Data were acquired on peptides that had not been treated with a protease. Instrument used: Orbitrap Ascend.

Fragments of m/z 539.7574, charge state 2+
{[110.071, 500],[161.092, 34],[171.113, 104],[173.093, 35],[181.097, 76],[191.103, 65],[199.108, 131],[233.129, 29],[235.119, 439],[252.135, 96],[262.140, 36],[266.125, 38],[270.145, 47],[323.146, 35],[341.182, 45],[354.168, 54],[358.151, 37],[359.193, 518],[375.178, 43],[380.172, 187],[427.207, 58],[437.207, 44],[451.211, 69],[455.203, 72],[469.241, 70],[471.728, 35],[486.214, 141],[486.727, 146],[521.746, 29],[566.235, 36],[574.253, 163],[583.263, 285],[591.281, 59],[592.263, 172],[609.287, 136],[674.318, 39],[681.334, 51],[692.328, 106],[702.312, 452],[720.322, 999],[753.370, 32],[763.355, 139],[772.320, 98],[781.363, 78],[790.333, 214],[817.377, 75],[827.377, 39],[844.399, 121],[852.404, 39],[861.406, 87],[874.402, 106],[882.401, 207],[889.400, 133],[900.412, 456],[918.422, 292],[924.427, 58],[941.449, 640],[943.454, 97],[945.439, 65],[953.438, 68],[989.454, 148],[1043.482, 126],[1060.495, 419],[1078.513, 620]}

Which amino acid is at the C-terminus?
The residue is alanine (A).

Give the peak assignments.
b6 720.322; y9 941.449; p 1078.513; y4 359.193; H immonium 110.071; b8-H2O 900.412; b6-H2O 702.312; b2 235.119; b8 918.422; int PYGHQ 583.263; b3-H2O 380.172; b5 592.263; b5-H2O 574.253; b9 989.454; int YGHQ 486.214; int PT 199.108; y8 844.399; a6 692.328; int PT-CO 171.113; int PTA-H2O 252.135; int PT-H2O 181.097; b7 817.377; b4 455.203; y5-H2O 469.241; y9-NH3 924.427; a4 427.207; y7 681.334; int PTA 270.145; y4-H2O 341.182; y8-NH3 827.377; int HQ 266.125; int YGH 358.151; y3 262.140; int GHQ 323.146; int TA 173.093; y2 161.092

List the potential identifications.
HPYGHQPTAA (confidence 99%)

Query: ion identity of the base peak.
The ion at m/z 720.322 is b6, corresponding to the first 6 residues (HPYGHQ), charge 1+.

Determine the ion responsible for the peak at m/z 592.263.
Identity of m/z 592.263: b5 - the first 5 residues (HPYGH), charge 1+.

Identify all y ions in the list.
y2, y3, y4, y7, y8 and y9.